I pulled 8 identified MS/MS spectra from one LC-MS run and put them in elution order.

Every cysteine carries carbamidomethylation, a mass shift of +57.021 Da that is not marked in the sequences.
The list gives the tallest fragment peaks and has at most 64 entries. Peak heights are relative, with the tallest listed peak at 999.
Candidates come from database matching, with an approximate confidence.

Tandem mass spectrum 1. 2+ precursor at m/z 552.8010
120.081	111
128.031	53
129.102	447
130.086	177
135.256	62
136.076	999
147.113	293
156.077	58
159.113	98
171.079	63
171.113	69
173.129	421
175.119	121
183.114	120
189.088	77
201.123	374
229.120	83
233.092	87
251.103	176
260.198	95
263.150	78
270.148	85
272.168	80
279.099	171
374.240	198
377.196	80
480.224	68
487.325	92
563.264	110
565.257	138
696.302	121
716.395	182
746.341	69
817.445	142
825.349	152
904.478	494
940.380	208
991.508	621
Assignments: 129.102 -> y1-H2O+ | 130.086 -> y1-NH3+ | 147.113 -> y1+ | 173.129 -> a2+ | 183.114 -> b2-H2O+ | 189.088 -> internal ST | 201.123 -> b2+ | 229.120 -> internal DI | 260.198 -> y2+ | 270.148 -> b3-H2O+ | 374.240 -> y3+ | 487.325 -> y4+ | 716.395 -> y6+ | 817.445 -> y7+ | 904.478 -> y8+ | 991.508 -> y9+
Sequence: ISSTNDINLK
Certainty: high
Close rivals: nothing close
Modifications: none | Formula: C46H81N13O18 | Intensity explained: 55%

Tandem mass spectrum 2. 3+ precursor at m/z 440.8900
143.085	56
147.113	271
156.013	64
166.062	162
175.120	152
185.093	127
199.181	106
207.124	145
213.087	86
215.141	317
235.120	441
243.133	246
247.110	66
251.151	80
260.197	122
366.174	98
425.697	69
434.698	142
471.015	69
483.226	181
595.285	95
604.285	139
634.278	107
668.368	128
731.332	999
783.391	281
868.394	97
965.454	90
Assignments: 175.120 -> y1+ | 207.124 -> internal PH-CO | 215.141 -> a2+ | 235.120 -> internal PH | 243.133 -> b2+ | 366.174 -> y6++ | 425.697 -> y7-H2O++ | 434.698 -> y7++ | 483.226 -> y8++ | 595.285 -> y10-H2O++ | 604.285 -> y10++ | 634.278 -> y5+ | 731.332 -> y6+ | 868.394 -> y7+ | 965.454 -> y8+
Sequence: IELPHPNEESR
Certainty: high
Close rivals: nothing close
Modifications: none | Formula: C56H89N17O20 | Intensity explained: 67%

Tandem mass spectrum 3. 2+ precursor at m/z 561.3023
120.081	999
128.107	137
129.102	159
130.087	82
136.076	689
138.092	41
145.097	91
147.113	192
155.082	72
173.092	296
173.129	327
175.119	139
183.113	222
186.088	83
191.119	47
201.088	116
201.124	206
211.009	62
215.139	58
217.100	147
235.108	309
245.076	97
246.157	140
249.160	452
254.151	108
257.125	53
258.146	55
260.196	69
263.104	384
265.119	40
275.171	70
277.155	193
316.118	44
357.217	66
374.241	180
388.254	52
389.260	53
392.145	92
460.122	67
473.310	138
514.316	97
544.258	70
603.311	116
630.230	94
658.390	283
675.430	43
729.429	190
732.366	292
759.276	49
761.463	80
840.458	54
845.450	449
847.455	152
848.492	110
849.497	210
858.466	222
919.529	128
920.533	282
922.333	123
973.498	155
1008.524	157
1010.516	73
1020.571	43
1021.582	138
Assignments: 136.076 -> Imm-Y | 175.119 -> y1+ | 249.160 -> a2+ | 277.155 -> b2+ | 732.366 -> y6+ | 845.450 -> y7+
Sequence: IYIENTNVR
Certainty: high
Close rivals: nothing close
Modifications: none | Formula: C49H80N14O16 | Intensity explained: 21%
Probably mixed in: FDEAGQVNLK/2 at m/z 560.79, with 147.113 -> y1+ | 260.196 -> y2+ | 263.104 -> b2+ | 374.241 -> y3+ | 392.145 -> b3+ | 473.310 -> y4+ | 658.390 -> y6+ | 729.429 -> y7+ | 858.466 -> y8+ | 973.498 -> y9+

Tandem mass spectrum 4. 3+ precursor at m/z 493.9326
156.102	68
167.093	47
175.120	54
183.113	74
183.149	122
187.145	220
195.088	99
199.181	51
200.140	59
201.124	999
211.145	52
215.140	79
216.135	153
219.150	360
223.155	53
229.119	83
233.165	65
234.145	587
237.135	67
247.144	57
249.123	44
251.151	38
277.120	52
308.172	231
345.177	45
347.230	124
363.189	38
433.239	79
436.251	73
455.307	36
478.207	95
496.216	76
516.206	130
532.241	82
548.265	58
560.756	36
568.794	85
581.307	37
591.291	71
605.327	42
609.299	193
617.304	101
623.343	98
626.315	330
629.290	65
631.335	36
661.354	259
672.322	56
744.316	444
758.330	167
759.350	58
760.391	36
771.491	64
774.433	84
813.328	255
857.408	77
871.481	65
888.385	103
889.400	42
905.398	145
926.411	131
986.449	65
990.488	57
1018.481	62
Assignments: 237.135 -> b2+ | 433.239 -> y4+ | 436.251 -> y8++ | 478.207 -> b5-H2O+ | 496.216 -> b5+ | 548.265 -> y5+ | 581.307 -> b11++ | 591.291 -> b6-H2O+ | 609.299 -> b6+ | 661.354 -> y6+ | 774.433 -> y7+ | 871.481 -> y8+
Sequence: VHGDSLPILDNATK
Certainty: fairly high
Close rivals: nothing close
Modifications: none | Formula: C64H106N18O22 | Intensity explained: 15%
Probably mixed in: DIDREDIEFISK/3 at m/z 493.92, with 229.119 -> b2+ | 234.145 -> y2+ | 347.230 -> y3+ | 623.343 -> y5+ | 629.290 -> b5+ | 744.316 -> b6+ | 986.449 -> b8+

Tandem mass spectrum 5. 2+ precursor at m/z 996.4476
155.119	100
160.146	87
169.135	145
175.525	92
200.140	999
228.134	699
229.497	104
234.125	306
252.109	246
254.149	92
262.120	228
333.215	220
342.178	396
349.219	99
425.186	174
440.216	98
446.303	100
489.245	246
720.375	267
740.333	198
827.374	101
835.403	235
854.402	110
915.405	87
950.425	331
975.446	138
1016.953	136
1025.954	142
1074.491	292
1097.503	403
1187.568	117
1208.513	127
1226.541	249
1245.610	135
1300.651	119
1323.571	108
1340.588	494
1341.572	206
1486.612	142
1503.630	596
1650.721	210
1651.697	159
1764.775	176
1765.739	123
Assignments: 200.140 -> a2+ | 228.134 -> b2+ | 234.125 -> internal NF-CO | 262.120 -> internal NF | 333.215 -> y3+ | 342.178 -> b3+ | 425.186 -> internal NFY | 446.303 -> y4+ | 489.245 -> b4+ | 720.375 -> y6+ | 835.403 -> y7+ | 950.425 -> y8+ | 1097.503 -> y9+ | 1208.513 -> y10-H2O+ | 1226.541 -> y10+ | 1323.571 -> y11-NH3+ | 1340.588 -> y11+ | 1486.612 -> y12-NH3+ | 1503.630 -> y12+ | 1650.721 -> y13+ | 1764.775 -> y14+
Sequence: NINFYNEFDDNCLSVK
Certainty: high
Close rivals: nothing close
Modifications: only the fixed ones | Formula: C87H126N22O30S | Intensity explained: 68%

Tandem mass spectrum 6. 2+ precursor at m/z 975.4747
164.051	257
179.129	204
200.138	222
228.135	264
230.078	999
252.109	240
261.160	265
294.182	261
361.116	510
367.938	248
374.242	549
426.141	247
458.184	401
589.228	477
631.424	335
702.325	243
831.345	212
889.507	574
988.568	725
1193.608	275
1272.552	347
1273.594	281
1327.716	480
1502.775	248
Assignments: 230.078 -> b2+ | 361.116 -> b3+ | 374.242 -> y3+ | 889.507 -> y8+ | 988.568 -> y9+
Sequence: DNMMENNLVTDSVINIK
Certainty: fairly high
Close rivals: nothing close
Modifications: none | Formula: C80H136N22O30S2 | Intensity explained: 38%

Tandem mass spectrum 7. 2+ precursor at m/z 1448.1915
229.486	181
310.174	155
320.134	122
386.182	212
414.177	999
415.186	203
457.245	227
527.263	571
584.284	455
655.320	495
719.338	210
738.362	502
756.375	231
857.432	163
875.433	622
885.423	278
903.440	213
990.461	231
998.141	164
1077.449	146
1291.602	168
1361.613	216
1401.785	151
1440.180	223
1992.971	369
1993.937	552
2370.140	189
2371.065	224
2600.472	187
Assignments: 310.174 -> y2+ | 386.182 -> a3+ | 414.177 -> b3+ | 457.245 -> y3+ | 527.263 -> b4+ | 584.284 -> b5+ | 655.320 -> b6+ | 719.338 -> y5+ | 738.362 -> b7-H2O+ | 756.375 -> b7+ | 857.432 -> y7-H2O+ | 875.433 -> y7+ | 885.423 -> b8-H2O+ | 903.440 -> b8+ | 990.461 -> y8+ | 1992.971 -> y18+
Sequence: [+42.0106]-AYHLGATFPNFTATASNVDGVFDFYK
Certainty: fairly high
Close rivals: nothing close
Modifications: acetylation on the N-terminus | Formula: C136H187N31O40 | Intensity explained: 69%

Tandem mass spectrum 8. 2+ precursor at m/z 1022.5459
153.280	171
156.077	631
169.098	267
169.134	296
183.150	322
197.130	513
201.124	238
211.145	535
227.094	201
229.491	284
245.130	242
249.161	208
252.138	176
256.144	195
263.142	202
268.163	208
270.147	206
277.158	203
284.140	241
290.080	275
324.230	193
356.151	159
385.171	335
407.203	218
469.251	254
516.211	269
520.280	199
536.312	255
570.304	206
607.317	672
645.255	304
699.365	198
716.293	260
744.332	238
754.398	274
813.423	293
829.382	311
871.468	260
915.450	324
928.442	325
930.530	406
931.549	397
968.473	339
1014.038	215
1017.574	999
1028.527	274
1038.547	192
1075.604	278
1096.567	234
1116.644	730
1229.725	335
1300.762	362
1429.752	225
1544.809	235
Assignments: 169.134 -> a2+ | 197.130 -> b2+ | 252.138 -> internal PAT-H2O | 268.163 -> b3+ | 270.147 -> internal PAT | 324.230 -> internal PLL | 407.203 -> y3+ | 520.280 -> y4+ | 607.317 -> y5+ | 645.255 -> internal PATDME | 744.332 -> b7+ | 928.442 -> b9+ | 930.530 -> y8+ | 1014.038 -> p-NH3++ | 1017.574 -> y9+ | 1116.644 -> y10+ | 1229.725 -> y11+ | 1300.762 -> y12+
Sequence: VPATDMEALVSPLLSLMEK
Certainty: high
Close rivals: nothing close
Modifications: none | Formula: C90H154N20O29S2 | Intensity explained: 40%

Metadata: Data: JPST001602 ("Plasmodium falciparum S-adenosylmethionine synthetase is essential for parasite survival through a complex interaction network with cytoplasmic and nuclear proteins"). The digesting enzyme was trypsin. Peptides were fragmented with HCD.